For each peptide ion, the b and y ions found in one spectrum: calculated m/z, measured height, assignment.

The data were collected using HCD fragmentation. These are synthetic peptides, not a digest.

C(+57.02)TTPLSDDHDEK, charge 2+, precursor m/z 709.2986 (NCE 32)
147.113 = 9% <y1>
262.086 = 36% <b2>
276.155 = 11% <y2>
363.133 = 16% <b3>
391.182 = 6% <y3>
528.236 = 46% <y9++>
528.241 = 46% <y4>
578.759 = 11% <y10++>
643.268 = 11% <y5>
758.295 = 7% <y6>
845.327 = 28% <y7>
958.411 = 13% <y8>
1055.464 = 100% <y9>
1142.442 = 4% <b10>
1156.512 = 23% <y10>
1257.559 = 3% <y11>

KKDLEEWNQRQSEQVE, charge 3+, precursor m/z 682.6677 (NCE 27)
129.102 = 21% <b2++>
148.060 = 37% <y1>
247.129 = 22% <y2>
257.197 = 1% <b2>
375.187 = 3% <y3>
465.240 = 1% <b7++>
522.261 = 2% <b8++>
614.351 = 2% <b5>
664.341 = 4% <b10++>
728.371 = 5% <b11++>
743.393 = 4% <b6>
771.887 = 7% <b12++>
836.408 = 37% <b13++>
875.422 = 2% <y7>
900.437 = 100% <b14++>
929.473 = 2% <b7>
949.971 = 31% <b15++>
1117.523 = 2% <y9>

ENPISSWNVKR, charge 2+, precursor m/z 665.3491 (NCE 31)
175.119 = 10% <y1>
244.093 = 23% <b2>
303.214 = 5% <y2>
341.146 = 7% <b3>
395.222 = 1% <y6++>
402.282 = 2% <y3>
438.738 = 7% <y7++>
454.230 = 3% <b4>
495.280 = 3% <y8++>
516.325 = 8% <y4>
543.806 = 86% <y9++>
600.828 = 6% <y10++>
702.405 = 11% <y5>
789.437 = 26% <y6>
876.469 = 100% <y7>
989.553 = 16% <y8>
1086.605 = 34% <y9>

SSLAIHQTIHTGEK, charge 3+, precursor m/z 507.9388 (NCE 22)
147.113 = 3% <y1>
175.071 = 23% <b2>
286.145 = 3% <y5++>
288.155 = 7% <b3>
333.177 = 1% <y3>
359.193 = 13% <b4>
393.211 = 1% <y7++>
419.725 = 1% <b8++>
434.225 = 4% <y4>
457.241 = 5% <y8++>
472.277 = 2% <b5>
525.770 = 31% <y9++>
544.796 = 3% <b10++>
571.283 = 10% <y5>
582.312 = 37% <y10++>
595.320 = 1% <b11++>
609.336 = 5% <b6>
617.831 = 89% <y11++>
674.373 = 100% <y12++>
684.367 = 1% <y6>
688.352 = 10% <b13++>
717.889 = 19% <y13++>
785.415 = 2% <y7>
838.442 = 1% <b8>
913.474 = 3% <y8>
951.526 = 1% <b9>

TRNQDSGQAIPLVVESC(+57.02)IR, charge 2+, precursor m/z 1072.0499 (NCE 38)
175.119 = 40% <y1>
258.156 = 12% <b2>
288.203 = 9% <y2>
372.199 = 8% <b3>
479.720 = 8% <b9++>
500.258 = 8% <b4>
535.266 = 56% <y4>
536.263 = 12% <b10++>
584.789 = 2% <b11++>
615.284 = 100% <b5>
664.308 = 12% <y5>
702.317 = 2% <b6>
759.338 = 3% <b7>
763.377 = 19% <y6>
862.445 = 11% <y7>
887.397 = 10% <b8>
958.434 = 30% <b9>
975.529 = 3% <y8>
1021.526 = 6% <y18++>
1071.518 = 72% <b10>
1185.666 = 16% <y10>
1256.703 = 13% <y11>
1281.655 = 8% <b12>
1380.723 = 7% <b13>
1384.762 = 3% <y12>
1441.783 = 9% <y13>
1528.815 = 34% <y14>
1608.834 = 7% <b15>

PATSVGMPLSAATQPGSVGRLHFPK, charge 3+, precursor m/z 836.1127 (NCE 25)
147.113 = 5% <y1>
169.097 = 23% <b2>
244.166 = 20% <y2>
270.145 = 30% <b3>
357.177 = 15% <b4>
391.234 = 8% <y3>
456.245 = 17% <b5>
513.267 = 9% <b6>
597.841 = 8% <y11++>
644.307 = 18% <b7>
661.870 = 3% <y12++>
712.394 = 6% <y13++>
747.912 = 3% <y14++>
783.431 = 4% <y15++>
826.947 = 12% <y16++>
854.444 = 3% <b9>
932.015 = 100% <y18++>
997.536 = 14% <y19++>
1026.046 = 77% <y20++>
1075.581 = 19% <y21++>
1119.097 = 14% <y22++>
1132.086 = 6% <b23++>
1169.620 = 19% <y23++>
1194.674 = 18% <y11>
1205.139 = 5% <y24++>
1322.733 = 3% <y12>

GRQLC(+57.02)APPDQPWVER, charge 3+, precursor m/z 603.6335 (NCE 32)
175.119 = 8% <y1>
214.130 = 1% <b2>
228.140 = 1% <b4++>
304.162 = 4% <y2>
308.155 = 2% <b5++>
342.188 = 2% <b3>
343.685 = 14% <y5++>
392.200 = 6% <b7++>
403.230 = 7% <y3>
407.714 = 1% <y6++>
440.727 = 2% <b8++>
455.272 = 5% <b4>
498.240 = 1% <b9++>
513.754 = 9% <y8++>
562.269 = 50% <b10++>
562.280 = 50% <y9++>
589.309 = 12% <y4>
615.303 = 12% <b5>
686.340 = 100% <b6>
686.362 = 100% <y5>
703.835 = 1% <b12++>
783.393 = 2% <b7>
798.385 = 3% <y13++>
814.421 = 14% <y6>
929.448 = 9% <y7>
995.473 = 11% <b9>
1026.500 = 29% <y8>
1123.531 = 14% <b10>
1123.553 = 14% <y9>
1194.590 = 1% <y10>

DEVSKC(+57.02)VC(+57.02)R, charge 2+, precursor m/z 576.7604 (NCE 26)
175.119 = 9% <y1>
245.077 = 77% <b2>
335.150 = 9% <y2>
344.145 = 24% <b3>
361.675 = 10% <y5++>
405.191 = 46% <y6++>
431.177 = 13% <b4>
434.218 = 11% <y3>
454.726 = 90% <y7++>
519.247 = 60% <y8++>
594.249 = 64% <y4>
719.303 = 5% <b6>
722.344 = 34% <y5>
809.376 = 100% <y6>
818.371 = 4% <b7>
908.444 = 24% <y7>
978.402 = 4% <b8>

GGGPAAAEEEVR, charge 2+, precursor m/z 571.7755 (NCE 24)
175.119 = 15% <y1>
269.124 = 10% <b4>
274.187 = 6% <y2>
340.162 = 25% <b5>
403.230 = 6% <y3>
411.199 = 48% <b6>
482.236 = 9% <b7>
486.243 = 72% <y9++>
514.754 = 42% <y10++>
532.273 = 11% <y4>
661.315 = 40% <y5>
732.352 = 100% <y6>
803.389 = 49% <y7>
874.427 = 8% <y8>

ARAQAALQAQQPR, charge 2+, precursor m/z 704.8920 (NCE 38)
175.119 = 26% <y1>
228.146 = 47% <b2>
272.172 = 68% <y2>
285.161 = 7% <b6++>
299.183 = 31% <b3>
341.703 = 21% <b7++>
400.230 = 19% <y3>
405.733 = 19% <b8++>
427.241 = 14% <b4>
441.251 = 22% <b9++>
498.278 = 14% <b5>
505.281 = 5% <b10++>
528.289 = 20% <y4>
569.310 = 57% <b11++>
569.315 = 57% <b6>
599.326 = 50% <y5>
669.373 = 9% <y12++>
682.399 = 63% <b7>
727.385 = 64% <y6>
810.458 = 57% <b8>
840.469 = 64% <y7>
881.495 = 46% <b9>
911.506 = 91% <y8>
982.543 = 100% <y9>
1009.554 = 59% <b10>
1110.601 = 56% <y10>
1137.612 = 51% <b11>
1181.639 = 83% <y11>